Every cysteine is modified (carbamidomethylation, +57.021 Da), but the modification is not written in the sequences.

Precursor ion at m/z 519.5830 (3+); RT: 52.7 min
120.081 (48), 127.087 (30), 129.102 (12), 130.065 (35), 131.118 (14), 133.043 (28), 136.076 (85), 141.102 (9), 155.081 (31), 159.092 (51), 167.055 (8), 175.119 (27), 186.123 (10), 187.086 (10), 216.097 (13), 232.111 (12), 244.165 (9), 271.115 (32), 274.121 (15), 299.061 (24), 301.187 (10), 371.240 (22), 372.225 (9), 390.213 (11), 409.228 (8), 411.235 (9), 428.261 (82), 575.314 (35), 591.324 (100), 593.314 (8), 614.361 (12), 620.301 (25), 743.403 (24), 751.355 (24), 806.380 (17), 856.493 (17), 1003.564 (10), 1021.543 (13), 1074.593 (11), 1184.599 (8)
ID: K(gg)FTEWCYGPVR [near certain, 99%]
Modifications: a diglycine remnant of ubiquitin on K1
Theoretical neutral mass: 1555.7242 Da
Mass error: +1.9 ppm
Explained intensity: 62%
Identified fragments: 120.081 -> F immonium, 127.087 -> internal GP-CO, 133.043 -> C(cam) immonium, 136.076 -> Y immonium, 155.081 -> internal GP, 159.092 -> W immonium, 175.119 -> y1, 186.123 -> y3^2, 371.240 -> y3, 390.213 -> b2, 411.235 -> y4-NH3, 428.261 -> y4, 591.324 -> y5, 620.301 -> b4, 751.355 -> y6, 806.380 -> b5

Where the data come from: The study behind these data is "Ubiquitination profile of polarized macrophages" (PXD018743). Species of origin: Mus musculus. Conditions of this sample: material: macrophages; treatment: vehicle (PBS); extract: K-ε-GG ubiquitin remnant peptide enrichment. Protease used: trypsin. Instrument = Q Exactive; fragmentation = HCD.